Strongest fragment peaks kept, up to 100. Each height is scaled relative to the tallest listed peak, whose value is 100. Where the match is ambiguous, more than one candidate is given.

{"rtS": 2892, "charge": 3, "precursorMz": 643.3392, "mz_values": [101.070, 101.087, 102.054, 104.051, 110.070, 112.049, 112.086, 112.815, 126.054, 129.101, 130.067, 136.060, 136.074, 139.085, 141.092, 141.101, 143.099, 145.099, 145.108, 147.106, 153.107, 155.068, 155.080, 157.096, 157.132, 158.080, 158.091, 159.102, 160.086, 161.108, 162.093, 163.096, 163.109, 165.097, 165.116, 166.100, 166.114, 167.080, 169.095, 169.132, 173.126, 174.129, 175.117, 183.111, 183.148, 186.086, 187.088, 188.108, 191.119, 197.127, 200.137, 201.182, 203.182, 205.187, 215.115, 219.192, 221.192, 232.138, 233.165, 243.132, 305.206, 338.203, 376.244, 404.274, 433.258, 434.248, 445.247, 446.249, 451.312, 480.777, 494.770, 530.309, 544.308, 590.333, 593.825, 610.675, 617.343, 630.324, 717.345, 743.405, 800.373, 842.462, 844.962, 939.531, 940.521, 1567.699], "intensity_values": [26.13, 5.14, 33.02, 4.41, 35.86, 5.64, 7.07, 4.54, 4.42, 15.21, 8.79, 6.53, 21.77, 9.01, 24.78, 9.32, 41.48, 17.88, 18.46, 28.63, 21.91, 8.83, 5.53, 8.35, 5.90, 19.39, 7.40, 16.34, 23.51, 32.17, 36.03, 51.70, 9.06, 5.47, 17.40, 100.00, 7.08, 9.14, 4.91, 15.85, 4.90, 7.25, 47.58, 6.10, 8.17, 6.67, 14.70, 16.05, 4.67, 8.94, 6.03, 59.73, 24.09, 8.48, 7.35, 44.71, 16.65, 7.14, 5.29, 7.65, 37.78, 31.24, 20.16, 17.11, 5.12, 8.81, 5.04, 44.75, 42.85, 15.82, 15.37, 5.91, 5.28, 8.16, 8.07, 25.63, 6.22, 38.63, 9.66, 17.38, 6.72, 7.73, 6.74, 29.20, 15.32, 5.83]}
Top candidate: (+304.21)-VRDFS(+79.97)PVIGQNVGR
Confidence in the match: confident, 99%
PTMs: an iTRAQ 8-plex tag on the N-terminus and phosphorylation on S5
Molecular formula: C74[13C]7H135N25[15N]O26P
Theoretical neutral mass: 1926.9984 Da
Precursor mass error: -1.3 ppm
Explained intensity: 25%
Bond coverage: 9 of 13
Measured neutral mass: 1926.996 Da
Assignments:
  175.117 y(1)
  446.249 b(5)-H3PO4^2
  630.324 y(6)
  305.206 whole tag
  338.203 b(3)^2
  939.531 y(9)
  101.070 Q immonium
  610.675 p-H3PO4^3
  743.405 y(7)
  404.274 b(1)
  494.770 b(6)-H3PO4^2
  842.462 y(8)
  158.091 y(1)-NH3
  215.115 y(2)-NH3
  232.138 y(2)
  112.086 R-NH3 immonium
  544.308 b(7)-H3PO4^2
  445.247 y(4)

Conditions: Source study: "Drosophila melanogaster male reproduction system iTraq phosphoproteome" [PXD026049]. Taxon: Drosophila melanogaster. The study asks how Wolbachia (wMel) infection changes the phosphoproteome of the male reproductive system of Drosophila melanogaster, in relation to spermatogenesis. Male reproductive systems from Wolbachia-infected flies and uninfected (Wolbachia-free) flies were compared in three biological replicates each using iTRAQ labelling and phosphopeptide enrichment. The sample: material: male reproductive system (testis, accessory gland, ejaculatory duct, ejaculatory bulb); extract: TiO2 phosphopeptide enrichment; mixed conditions: Wolbachia wMel-infected and uninfected males, 3 replicates each. Proteolysis: trypsin. Measured on Q Exactive HF (HCD).